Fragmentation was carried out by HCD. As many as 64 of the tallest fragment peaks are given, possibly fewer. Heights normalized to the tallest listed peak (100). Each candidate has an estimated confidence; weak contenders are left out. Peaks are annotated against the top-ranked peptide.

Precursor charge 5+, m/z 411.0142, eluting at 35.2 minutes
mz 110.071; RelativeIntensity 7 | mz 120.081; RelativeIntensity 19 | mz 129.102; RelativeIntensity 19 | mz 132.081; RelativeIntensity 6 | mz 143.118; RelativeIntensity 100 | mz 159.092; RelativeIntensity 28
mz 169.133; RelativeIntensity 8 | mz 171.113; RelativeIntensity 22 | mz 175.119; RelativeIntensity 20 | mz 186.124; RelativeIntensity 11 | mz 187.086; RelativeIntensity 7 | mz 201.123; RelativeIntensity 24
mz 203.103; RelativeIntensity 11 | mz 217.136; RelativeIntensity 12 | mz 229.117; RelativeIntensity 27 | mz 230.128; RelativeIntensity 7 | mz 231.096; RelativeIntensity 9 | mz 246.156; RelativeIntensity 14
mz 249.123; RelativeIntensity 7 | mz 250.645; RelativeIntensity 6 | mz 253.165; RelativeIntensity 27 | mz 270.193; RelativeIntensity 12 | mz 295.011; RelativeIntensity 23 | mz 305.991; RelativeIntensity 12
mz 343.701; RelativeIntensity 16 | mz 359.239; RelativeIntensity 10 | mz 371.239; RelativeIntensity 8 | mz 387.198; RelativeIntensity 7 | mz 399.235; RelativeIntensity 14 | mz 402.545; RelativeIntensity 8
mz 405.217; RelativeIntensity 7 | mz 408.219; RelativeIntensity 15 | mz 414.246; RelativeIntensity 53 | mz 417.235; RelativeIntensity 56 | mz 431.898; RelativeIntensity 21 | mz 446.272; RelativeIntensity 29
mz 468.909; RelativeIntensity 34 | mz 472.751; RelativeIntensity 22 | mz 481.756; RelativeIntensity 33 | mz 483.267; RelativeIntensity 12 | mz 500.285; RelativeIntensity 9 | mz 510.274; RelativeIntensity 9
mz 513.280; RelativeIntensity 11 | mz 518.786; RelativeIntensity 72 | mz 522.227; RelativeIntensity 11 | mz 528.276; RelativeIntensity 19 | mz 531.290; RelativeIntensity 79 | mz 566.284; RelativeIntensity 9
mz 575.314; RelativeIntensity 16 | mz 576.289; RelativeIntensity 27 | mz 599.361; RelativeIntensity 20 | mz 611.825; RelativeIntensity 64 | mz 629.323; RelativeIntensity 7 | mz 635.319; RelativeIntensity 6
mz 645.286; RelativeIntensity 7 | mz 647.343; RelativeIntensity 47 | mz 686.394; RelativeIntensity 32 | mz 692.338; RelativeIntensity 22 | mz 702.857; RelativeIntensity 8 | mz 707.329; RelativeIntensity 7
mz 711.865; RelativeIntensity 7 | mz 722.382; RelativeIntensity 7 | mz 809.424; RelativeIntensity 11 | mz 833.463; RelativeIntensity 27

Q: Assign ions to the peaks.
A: [(175.119, "y1"), (246.156, "y2"), (359.239, "y3"), (446.272, "y4"), (575.314, "y5"), (809.424, "y7"), (405.217, "y7++"), (483.267, "y8++"), (518.786, "y9++"), (611.825, "y10++"), (408.219, "y10+++"), (647.343, "y11++"), (431.898, "y11+++"), (711.865, "y12++"), (270.193, "b2"), (399.235, "b3"), (528.276, "b4"), (629.323, "b5"), (702.857, "y12-H2O++"), (253.165, "b2-NH3"), (371.239, "a3"), (500.285, "a4"), (110.071, "H immonium"), (159.092, "W immonium")]

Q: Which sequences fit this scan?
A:
1. LREETEAWARPHESLAR (very high)

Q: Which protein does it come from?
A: Polyamine deacetylase HDAC10 (HDAC10, Q969S8), residues 437 to 453.

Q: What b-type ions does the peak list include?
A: b2, b3, b4 and b5.